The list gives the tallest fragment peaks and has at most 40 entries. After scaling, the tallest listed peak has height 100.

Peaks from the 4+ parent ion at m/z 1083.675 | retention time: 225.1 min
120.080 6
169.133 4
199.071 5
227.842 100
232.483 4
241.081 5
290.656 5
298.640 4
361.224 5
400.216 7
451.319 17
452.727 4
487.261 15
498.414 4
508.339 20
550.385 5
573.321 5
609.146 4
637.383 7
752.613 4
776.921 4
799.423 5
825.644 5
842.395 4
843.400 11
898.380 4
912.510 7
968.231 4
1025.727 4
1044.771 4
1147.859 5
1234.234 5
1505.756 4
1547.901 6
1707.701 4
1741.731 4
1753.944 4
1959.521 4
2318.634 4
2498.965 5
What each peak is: no assignments
Possible sequences: unknown
Neutral mass: 4330.671 Da

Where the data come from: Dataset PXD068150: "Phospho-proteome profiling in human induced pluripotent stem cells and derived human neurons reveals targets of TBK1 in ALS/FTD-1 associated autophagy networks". The sample is from Homo sapiens. Recorded for this sample: method: TMTpro 18-plex, Orbitrap HCD MS2. The protease used was trypsin. Ion dissociation was performed by HCD.